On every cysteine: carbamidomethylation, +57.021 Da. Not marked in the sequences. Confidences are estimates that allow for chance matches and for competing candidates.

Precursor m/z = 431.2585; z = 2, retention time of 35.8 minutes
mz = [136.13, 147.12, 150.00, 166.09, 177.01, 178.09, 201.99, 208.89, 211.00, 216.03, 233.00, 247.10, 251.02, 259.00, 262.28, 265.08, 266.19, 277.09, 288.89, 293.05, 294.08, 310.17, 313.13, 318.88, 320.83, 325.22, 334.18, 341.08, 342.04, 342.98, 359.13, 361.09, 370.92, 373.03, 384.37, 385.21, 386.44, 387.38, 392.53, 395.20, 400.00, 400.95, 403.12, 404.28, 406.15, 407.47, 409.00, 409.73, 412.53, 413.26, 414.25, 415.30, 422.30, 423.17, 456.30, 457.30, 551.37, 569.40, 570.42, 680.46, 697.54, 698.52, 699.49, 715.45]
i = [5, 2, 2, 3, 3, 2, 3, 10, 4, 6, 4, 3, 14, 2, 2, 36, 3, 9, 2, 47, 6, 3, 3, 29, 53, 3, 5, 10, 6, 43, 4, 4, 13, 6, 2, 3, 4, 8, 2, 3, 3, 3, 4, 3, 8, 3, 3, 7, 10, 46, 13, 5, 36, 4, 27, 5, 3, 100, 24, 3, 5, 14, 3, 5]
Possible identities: {"YEIPLVK": "fairly high"}
Modified residues: none
Molecular formula: C42H68N8O11
Organism: Bacillus subtilis
Order not fixed by the main ion series: P4-V6
Fragment ions: y(1) (147.12); y(4) (456.30); y(5) (569.40); y(6) (698.52); b(2) (293.05); b(3) (406.15); b(6) (715.45); y(6)-18 (680.46); a(2) (265.08); precursor-18^2 (422.30); y(4)+i (457.30); y(5)+i (570.42); y(6)+i (699.49)

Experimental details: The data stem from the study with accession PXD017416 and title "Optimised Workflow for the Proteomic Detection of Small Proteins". The sample was taken from Bacillus subtilis subsp. subtilis str. 168. Cells sonicated; optional small-protein enrichment on 8.5 nm pore styrene-divinylbenzene resin; TCEP/iodoacetamide; digestion with trypsin, Lys-C or Arg-C (RapiGest in main experiment); C18 tips; nanoLC C18 20 cm; top20 CID on Orbitrap Elite or top10 HCD on Q Exactive. Recorded for this sample: strain: 168 trp+; material: cells (intracellular proteins); extract: Lys-C digest; method: LTQ Orbitrap Elite, CID. The protein sample was treated with trypsin for digestion. Tandem mass spectra were obtained by CID. Fragment masses are of low resolution, good to about 0.5 m/z.